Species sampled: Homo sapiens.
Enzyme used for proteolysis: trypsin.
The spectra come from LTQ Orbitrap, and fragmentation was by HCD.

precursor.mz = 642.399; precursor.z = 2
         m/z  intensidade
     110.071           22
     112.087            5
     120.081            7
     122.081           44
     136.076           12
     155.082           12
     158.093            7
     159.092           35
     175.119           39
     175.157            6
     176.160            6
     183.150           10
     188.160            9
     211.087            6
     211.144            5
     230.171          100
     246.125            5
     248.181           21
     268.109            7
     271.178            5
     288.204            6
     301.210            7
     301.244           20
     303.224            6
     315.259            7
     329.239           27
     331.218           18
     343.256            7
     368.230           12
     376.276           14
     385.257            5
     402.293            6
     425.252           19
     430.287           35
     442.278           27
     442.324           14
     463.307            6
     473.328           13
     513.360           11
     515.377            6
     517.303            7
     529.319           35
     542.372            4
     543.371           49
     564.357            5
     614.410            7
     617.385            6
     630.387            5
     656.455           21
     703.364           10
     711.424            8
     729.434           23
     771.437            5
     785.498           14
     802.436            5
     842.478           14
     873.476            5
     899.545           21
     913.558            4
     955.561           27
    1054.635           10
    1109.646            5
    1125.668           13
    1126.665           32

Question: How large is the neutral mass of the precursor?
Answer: The calculation (m/z − 1.00728) × 2 returns 1282.783 Da.

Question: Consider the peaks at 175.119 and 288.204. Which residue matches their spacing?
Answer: Here the gap is 113.085, a match for leucine or isoleucine (L/I) with its residue mass of 113.084.

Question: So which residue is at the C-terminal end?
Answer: That is arginine (R).

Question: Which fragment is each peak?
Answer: 175.119 = y1 +R | 288.204 = y2 +L | 385.257 = y3 +P | 442.278 = y4 +G | 771.437 = y7 +ESL | 842.478 = y8 +A | 955.561 = y9 +L | 329.239 = b1 +(+229.16)-V | 442.324 = b2 +L | 513.360 = b3 +A | 729.434 = b5 +ES | 899.545 = b7 +LG | 158.093 = y1-NH3 | 271.178 = y2-NH3 | 368.230 = y3-NH3 | 425.252 = y4-NH3 | 711.424 = b5-H2O | 301.244 = a1 | 112.087 = Imm-R-NH3 | 230.171 = cleaved tag

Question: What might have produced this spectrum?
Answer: (+229.16)-VLAESLGPLR
Confidence: confident

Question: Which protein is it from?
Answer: Taperin (TPRN, Q4KMQ1), residues 48 to 57.